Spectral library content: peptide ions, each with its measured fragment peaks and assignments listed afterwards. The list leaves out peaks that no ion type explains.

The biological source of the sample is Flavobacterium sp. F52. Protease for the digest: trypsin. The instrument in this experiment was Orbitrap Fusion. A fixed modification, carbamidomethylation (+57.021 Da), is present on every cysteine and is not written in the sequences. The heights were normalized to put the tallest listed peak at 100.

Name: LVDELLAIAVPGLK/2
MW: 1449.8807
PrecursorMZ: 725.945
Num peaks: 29
243.13 3 int. EL
268.17 3 int. AVP
317.22 3 y3
328.18 12 b3
340.15 3 int. DEL-H2O
344.14 10 int. VDE
355.23 3 int. AIAV
358.16 13 int. DEL
369.25 4 int. LAIA
396.26 5 y4-H2O
414.27 93 y4
429.23 10 a4
439.22 6 b4-H2O
457.23 58 b4
471.24 22 int. DELL
513.34 34 y5
542.31 16 a5
552.30 6 b5-H2O
570.31 41 b5
584.37 38 y6
655.40 4 a6
683.40 12 b6
697.46 66 y7
754.43 25 b7
768.50 100 y8
867.51 6 b8
881.58 83 y9
994.66 17 y10
1238.73 14 y12
Certainty: 99%

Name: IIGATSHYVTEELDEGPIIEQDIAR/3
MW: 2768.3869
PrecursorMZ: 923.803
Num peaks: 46
246.15 4 y2
302.10 3 int. DEG
474.26 11 y4
487.20 4 int. EELD
527.80 100 y9^2
556.31 63 y10^2
586.80 4 b11^2
602.32 31 y5
612.31 4 y11-NH3^2
620.83 19 y11^2
642.31 3 b12-H2O^2
651.32 41 b12^2
669.83 5 y12-NH3^2
678.34 13 y12^2
678.84 15 y12^2 13C
707.86 28 b13^2
725.87 3 y13-H2O^2
731.37 81 y6
734.89 11 y13^2
756.37 3 b14-H2O^2
765.37 48 b14^2
820.90 4 b15-H2O^2
829.90 43 b15^2
844.45 60 y7
849.40 7 b16-H2O^2
858.40 51 b16^2
906.94 7 b17^2
907.44 10 b17^2 13C
914.44 5 y16^2
917.80 14 parent-H2O^3
942.50 20 b9
954.47 5 b18-H2O^2
957.53 5 y8
963.47 25 b18^2
1011.01 3 b19-H2O^2
1020.02 19 b19^2
1043.55 4 b10
1054.58 53 y9
1084.54 3 b20^2
1111.61 42 y10
1172.60 7 b11
1240.65 3 y11
1263.12 4 y23-H2O^2
1263.60 3 y23-NH3^2
1301.63 6 b12
1355.68 5 y12
Certainty: 99%